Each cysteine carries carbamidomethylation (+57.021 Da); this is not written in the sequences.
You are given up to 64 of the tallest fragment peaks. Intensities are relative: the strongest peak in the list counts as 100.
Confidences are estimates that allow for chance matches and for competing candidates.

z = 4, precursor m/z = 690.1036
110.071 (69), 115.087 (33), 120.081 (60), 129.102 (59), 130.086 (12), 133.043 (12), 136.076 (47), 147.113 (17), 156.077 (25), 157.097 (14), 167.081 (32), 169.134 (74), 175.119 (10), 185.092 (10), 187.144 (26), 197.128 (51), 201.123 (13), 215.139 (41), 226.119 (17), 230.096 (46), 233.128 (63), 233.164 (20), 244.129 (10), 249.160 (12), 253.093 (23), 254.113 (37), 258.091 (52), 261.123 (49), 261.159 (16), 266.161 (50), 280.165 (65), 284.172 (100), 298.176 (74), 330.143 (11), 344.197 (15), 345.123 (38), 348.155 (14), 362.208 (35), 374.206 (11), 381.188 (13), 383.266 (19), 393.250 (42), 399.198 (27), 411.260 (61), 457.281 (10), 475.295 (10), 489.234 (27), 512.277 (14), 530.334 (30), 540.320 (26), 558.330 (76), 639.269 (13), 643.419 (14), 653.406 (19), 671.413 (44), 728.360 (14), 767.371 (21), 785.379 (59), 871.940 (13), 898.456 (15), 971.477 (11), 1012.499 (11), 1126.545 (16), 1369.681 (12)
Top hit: PVTLFLPCSPYLDKNNLGSEIDHK (near certain)
Precursor mass error: +0.3 ppm
Order not fixed by the main ion series: P1-V2, P7-S9, P10-L12, D13-K14, S19-I21
Assignments: 284.172: y2 | 558.330: b5 | 169.134: a2 | 298.176: b3 | 110.071: imm(H) | 280.165: b3-H2O | 233.128: internal PY-CO | 411.260: b4 | 120.081: imm(F) | 785.379: y7 | 129.102: y1-H2O | 258.091: internal PC | 197.128: b2 | 266.161: y2-H2O | 261.123: internal PY | 136.076: imm(Y) | 230.096: internal PC-CO | 671.413: b6 | 393.250: b4-H2O | 215.139: internal TL | 345.123: internal PCS | 362.208: internal TLF | 167.081: internal SP-H2O | 530.334: a5 | 489.234: internal PYLD | 399.198: y3 | 187.144: internal TL-CO | 540.320: b5-H2O | 253.093: internal DH | 767.371: y7-H2O | 233.164: internal LF-CO | 653.406: b6-H2O | 383.266: a4 | 147.113: y1 | 261.159: internal LF | 1126.545: y10 | 344.197: internal TLF-H2O | 898.456: y8 | 728.360: y6 | 348.155: internal SPY | 643.419: a6 | 157.097: internal SP-CO | 381.188: y3-H2O | 871.940: y15^2+ | 201.123: internal VT | 133.043: imm(C(cam)) | 130.086: y1-NH3 | 1369.681: y12 | 330.143: internal SPY-H2O | 374.206: internal PYL | 1012.499: y9 | 244.129: internal DK | 475.295: internal TLFL | 185.092: internal SP

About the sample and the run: The sample: run type: standard. Fragmentation: HCD. No biological sample was used; the peptides were synthesised.